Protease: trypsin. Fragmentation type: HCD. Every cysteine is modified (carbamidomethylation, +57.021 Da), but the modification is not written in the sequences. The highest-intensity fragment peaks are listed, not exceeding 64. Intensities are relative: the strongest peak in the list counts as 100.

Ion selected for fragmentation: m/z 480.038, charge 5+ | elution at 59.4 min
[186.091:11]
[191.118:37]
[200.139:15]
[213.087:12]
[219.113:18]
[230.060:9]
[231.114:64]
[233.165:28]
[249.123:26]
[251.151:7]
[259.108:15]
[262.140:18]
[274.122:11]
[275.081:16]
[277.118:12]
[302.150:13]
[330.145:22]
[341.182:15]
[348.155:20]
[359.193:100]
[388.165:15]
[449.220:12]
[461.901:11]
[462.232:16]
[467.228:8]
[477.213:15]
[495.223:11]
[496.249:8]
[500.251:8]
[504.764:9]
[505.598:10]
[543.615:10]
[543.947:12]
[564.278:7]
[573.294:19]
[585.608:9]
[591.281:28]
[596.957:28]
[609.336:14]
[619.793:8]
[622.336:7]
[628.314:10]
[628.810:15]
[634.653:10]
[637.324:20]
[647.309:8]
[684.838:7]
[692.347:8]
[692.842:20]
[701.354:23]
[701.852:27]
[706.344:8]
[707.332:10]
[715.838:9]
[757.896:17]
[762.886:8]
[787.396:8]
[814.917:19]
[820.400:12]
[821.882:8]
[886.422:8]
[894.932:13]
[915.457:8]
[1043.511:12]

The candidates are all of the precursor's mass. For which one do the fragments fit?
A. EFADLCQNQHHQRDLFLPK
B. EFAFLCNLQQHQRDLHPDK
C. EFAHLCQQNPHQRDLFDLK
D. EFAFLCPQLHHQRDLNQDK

Select B (EFAFLCNLQQHQRDLHPDK). In terms of matched b and y ions, the counts are 2 for A, 18 for B, 2 for C and 9 for D.

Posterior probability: 99%
Labelled peaks:
y2	262.140
y3	359.193
y4	496.249
y5	609.336
y8^2+	504.764
y9^2+	573.294
y10^2+	637.324
y11^2+	701.354
y12^2+	757.896
y12^3+	505.598
y13^2+	814.917
y13^3+	543.615
y14^2+	894.932
y14^3+	596.957
y15^3+	634.653
b2	277.118
b3	348.155
b4	495.223
y3-18	341.182
y6-17	707.332
y10-18^2+	628.314
y10-17^2+	628.810
y11-18^2+	692.347
y11-17^2+	692.842
y14-17^2+	886.422
b2-18	259.108
b3-18	330.145
b4-18	477.213
a2	249.123
a4	467.228
int(FA-28)	191.118
int(PD)	213.087
int(FA)	219.113
int(LH)	251.151
int(LC)	274.122
int(CN)	275.081
int(LCN)	388.165
y13^3+ 13C	543.947
y11^2+ 13C	701.852